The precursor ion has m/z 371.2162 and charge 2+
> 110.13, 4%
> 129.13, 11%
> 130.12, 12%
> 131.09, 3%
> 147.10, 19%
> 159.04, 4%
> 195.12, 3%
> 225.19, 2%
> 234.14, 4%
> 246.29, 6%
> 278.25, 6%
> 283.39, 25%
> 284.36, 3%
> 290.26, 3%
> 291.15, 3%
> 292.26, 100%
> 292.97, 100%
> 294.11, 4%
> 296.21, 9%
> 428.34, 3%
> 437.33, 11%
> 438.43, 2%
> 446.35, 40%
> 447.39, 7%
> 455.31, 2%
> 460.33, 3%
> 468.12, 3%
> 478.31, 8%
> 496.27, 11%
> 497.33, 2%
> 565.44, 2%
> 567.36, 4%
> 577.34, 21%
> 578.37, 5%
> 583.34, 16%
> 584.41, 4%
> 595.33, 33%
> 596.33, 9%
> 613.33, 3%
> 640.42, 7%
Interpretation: TGHSLVK
Match confidence: secure, 99%
Runners-up: none in contention
Mods: none; Error: -0.3 ppm; Bond coverage: 5 of 6; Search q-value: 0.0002; Neutral mass: 740.418 Da
Marked peaks: y1 147.10; y2 246.29; y4 446.35; y5 583.34; y5++ 292.26; y6 640.42; b2 159.04; b3 296.21; b5 496.27; b6 595.33; y1-H2O 129.13; y1-NH3 130.12; y4-H2O 428.34; y5-H2O 565.44; y5-H2O++ 283.39; b3-H2O 278.25; b5-H2O 478.31; b6-H2O 577.34; a6 567.36; Imm-H 110.13; y4 13C 447.39; b5 13C 497.33; b6-H2O 13C 578.37; y5 13C 584.41; b6 13C 596.33

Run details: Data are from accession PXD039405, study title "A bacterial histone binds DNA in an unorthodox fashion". Enzymatic digestion was performed using trypsin. Peptide fragmentation: CID. MS2 resolution: low (0.5 m/z tolerance).